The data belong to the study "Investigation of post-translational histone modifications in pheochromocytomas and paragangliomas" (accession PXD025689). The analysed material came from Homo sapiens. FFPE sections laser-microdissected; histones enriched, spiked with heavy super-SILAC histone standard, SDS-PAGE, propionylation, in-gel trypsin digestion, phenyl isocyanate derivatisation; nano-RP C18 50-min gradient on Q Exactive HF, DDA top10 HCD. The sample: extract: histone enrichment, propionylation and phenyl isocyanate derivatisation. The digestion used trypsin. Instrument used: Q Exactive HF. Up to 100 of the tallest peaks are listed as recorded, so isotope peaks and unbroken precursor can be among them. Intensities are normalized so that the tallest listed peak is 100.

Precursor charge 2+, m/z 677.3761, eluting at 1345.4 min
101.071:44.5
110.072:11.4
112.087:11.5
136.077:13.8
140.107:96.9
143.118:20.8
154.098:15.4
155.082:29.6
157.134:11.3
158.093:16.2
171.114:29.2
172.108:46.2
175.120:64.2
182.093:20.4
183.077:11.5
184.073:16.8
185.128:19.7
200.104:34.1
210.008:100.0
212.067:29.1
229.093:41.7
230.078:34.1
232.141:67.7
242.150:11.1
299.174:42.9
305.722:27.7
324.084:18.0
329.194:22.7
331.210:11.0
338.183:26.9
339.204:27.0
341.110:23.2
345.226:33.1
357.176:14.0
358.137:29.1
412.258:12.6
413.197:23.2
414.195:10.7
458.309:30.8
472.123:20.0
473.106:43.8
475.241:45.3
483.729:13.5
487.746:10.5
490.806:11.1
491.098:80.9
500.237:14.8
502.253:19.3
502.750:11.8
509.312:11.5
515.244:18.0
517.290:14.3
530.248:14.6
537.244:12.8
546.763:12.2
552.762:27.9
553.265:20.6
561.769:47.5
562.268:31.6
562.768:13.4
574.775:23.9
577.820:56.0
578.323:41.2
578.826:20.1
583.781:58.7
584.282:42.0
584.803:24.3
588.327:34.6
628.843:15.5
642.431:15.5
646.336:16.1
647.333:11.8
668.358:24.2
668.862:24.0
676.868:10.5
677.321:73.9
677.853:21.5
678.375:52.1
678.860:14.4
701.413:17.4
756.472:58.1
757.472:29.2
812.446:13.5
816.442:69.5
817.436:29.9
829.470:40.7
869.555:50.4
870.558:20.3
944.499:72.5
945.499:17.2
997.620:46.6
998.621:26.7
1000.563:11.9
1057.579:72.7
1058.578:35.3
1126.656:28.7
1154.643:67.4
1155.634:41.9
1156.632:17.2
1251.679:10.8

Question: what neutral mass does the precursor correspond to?
It comes to 1352.738 Da, via (m/z − 1.00728) × 2.

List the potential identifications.
QAPGK(prop)GLEWVGR
ID confidence: fairly confident, 90%

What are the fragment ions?
y(1) = 175.120 | y(2) = 232.141 | y(3) = 331.210 | y(4) = 517.290 | y(5) = 646.336 | y(7) = 816.442 | y(8) = 1000.563 | y(9) = 1057.579 | y(10) = 1154.643 | y(10)^2 = 577.820 | b(2) = 200.104 | y(1)-NH3 = 158.093 | b(2)-H2O = 182.093 | b(2)-NH3 = 183.077 | a(1) = 101.071 | a(2) = 172.108 | parent-H2O^2 = 668.358 | GK(prop)G internal = 299.174 | PGK(prop) internal = 339.204 | GK(prop)GL internal = 412.258 | PGK(prop)GL internal = 509.312 | imm. R-NH3 = 112.087 | y(10)^2 13C = 578.323 | y(10)^2 13C2 = 578.826 | y(5) 13C = 647.333 | parent-H2O^2 13C = 668.862 | y(9) 13C = 1058.578

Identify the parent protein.
Immunoglobulin heavy variable 3-72 (IGHV3-72, A0A0B4J1Y9), residues 58 to 69 (other genes whose proteins hold it: 1).

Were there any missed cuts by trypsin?
None present.

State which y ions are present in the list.
y1, y2, y3, y4, y5, y7, y8, y9 and y10.